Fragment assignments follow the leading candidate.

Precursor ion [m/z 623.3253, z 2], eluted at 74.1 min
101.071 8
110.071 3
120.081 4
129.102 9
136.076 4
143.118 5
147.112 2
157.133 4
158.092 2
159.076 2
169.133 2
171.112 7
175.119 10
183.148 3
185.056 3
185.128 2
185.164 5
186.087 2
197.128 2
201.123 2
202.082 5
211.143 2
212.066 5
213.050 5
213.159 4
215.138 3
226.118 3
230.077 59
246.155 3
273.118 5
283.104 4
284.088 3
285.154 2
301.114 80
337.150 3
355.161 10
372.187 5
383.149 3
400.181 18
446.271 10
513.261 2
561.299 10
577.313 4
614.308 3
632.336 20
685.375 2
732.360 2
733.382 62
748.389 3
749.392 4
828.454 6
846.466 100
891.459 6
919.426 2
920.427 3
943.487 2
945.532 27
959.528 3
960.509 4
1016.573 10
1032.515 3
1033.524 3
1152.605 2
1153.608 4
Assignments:
175.119,y(1) +R
246.155,y(2) +A
446.271,y(4) +SI
561.299,y(5) +D
632.336,y(6) +A
733.382,y(7) +T
846.466,y(8) +L
945.532,y(9) +V
1016.573,y(10) +A
230.077,b(2) +DN
301.114,b(3) +A
400.181,b(4) +V
513.261,b(5) +L
614.308,b(6) +T
158.092,y(1)-NH3
828.454,y(8)-H2O
212.066,b(2)-H2O
213.050,b(2)-NH3
283.104,b(3)-H2O
284.088,b(3)-NH3
202.082,a(2)
273.118,a(3)
372.187,a(4)
143.118,internal AV-CO
157.133,internal IA-CO
171.112,internal AV
185.128,internal IA
185.164,internal VL-CO
186.087,internal NA
197.128,internal LT-H2O
201.123,internal SI
213.159,internal VL
215.138,internal LT
285.154,internal NAV
Possible identities:
1. DNAVLTADSIAR (99%)
Modified residues: none
Theoretical neutral mass: 1244.6361 Da
Measured neutral mass: 1244.636 Da
Order not shown by the fragments: D1-N2, S9-I10

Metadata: A ground-truth metaproteomics dataset built to benchmark statistical methods for differential protein abundance. Six microbes were grown in biological quadruplicate under one or two conditions (temperature, light, medium, or closely related strains) and their peptides were mixed at defined ratios into three background matrices (mouse feces, sterile corn root, gnotobiotic mouse feces), giving 13 mixes of different complexity in quadruplicate; pure cultures were also measured. The proteins had been digested by trypsin. Fragmentation by HCD; spectra measured on Orbitrap Exploris 480.